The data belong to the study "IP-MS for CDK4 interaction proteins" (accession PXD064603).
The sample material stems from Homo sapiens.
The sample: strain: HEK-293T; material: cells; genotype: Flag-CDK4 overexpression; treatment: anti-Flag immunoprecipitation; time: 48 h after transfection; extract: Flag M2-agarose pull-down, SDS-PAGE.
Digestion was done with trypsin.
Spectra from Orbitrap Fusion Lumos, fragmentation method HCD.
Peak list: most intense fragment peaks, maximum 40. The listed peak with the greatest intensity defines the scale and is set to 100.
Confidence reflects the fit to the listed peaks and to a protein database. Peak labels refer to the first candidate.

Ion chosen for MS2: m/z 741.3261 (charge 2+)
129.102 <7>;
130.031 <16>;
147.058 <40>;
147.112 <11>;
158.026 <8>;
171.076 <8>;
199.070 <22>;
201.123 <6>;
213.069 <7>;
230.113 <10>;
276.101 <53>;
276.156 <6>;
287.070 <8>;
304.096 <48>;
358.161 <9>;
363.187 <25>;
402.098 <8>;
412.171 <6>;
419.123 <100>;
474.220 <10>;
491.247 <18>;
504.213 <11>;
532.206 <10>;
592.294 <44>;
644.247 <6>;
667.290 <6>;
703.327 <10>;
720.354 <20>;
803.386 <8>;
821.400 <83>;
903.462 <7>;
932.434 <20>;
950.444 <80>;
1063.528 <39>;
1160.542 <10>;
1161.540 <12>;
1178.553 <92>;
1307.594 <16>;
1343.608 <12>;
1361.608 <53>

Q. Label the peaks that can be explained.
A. y1 at 147.11 | y2 at 276.16 | y3 at 363.19 | y4 at 491.25 | y5 at 592.29 | y6 at 720.35 | y7 at 821.40 | y8 at 950.44 | y9 at 1063.53 | y10 at 1178.55 | y11 at 1307.59 | b2 at 304.10 | b3 at 419.12 | b4 at 532.21 | y1-H2O at 129.10 | y4-NH3 at 474.22 | y6-NH3 at 703.33 | y7-H2O at 803.39 | y8-H2O at 932.43 | y10-H2O at 1160.54 | y10-NH3 at 1161.54 | a1 at 147.06 | a2 at 276.10 | a4 at 504.21 | internal TQ at 230.11 | internal EDL at 358.16

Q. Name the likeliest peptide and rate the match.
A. C[Propionamide]EDLETQTQSEK (high)